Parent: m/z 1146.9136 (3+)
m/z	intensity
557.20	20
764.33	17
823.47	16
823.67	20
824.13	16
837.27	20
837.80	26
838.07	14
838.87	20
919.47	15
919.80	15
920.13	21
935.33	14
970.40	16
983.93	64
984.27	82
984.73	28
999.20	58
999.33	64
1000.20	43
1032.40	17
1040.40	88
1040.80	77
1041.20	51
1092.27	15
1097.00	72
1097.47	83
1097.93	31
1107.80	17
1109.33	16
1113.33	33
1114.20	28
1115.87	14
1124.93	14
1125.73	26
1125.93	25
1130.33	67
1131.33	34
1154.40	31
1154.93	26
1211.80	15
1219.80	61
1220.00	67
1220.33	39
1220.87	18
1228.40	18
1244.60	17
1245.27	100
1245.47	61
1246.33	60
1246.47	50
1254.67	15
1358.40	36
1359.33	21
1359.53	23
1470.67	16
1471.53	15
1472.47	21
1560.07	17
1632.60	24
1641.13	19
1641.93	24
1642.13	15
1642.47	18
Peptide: (+304.21)-FNK(+304.21)DQQSAFYEILN(+0.98)MPNLNEEQR selected as M+1
Match probability: 55%
Other candidates: (+304.21)-FNK(+304.21)DQQSAFYEILNMPN(+0.98)LNEEQR selected as M+1 (confidence 30%)
Species: Staphylococcus aureus
What each peak is, taking the likeliest candidate: 557.20 is b4 2+; 764.33 is b8 2+; 837.80 is b9 2+; 919.47 is b10 2+; 970.40 is a3; 984.27 is b11 2+; 999.33 is y8; 1000.20 is y8 13C; 1040.40 is b12 2+; 1097.47 is b13 2+; 1113.33 is b4; 1114.20 is b4 13C; 1130.33 is y9; 1131.33 is y9 13C; 1154.40 is b14 2+; 1220.00 is b15 2+; 1228.40 is y10-NH3; 1245.27 is y10; 1358.40 is y11; 1359.33 is y11 13C; 1632.60 is b22 2+

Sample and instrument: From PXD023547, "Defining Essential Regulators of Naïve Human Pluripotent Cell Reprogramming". Derived from Homo sapiens. Sample details: material: pluripotent stem cell chromatin; extract: anti-PCGF3+5 chromatin immunoprecipitation (RIME). The digest was prepared with trypsin. Spectra were acquired by CID fragmentation; the instrument was Orbitrap Fusion Lumos. Fragment tolerance: 0.5 m/z.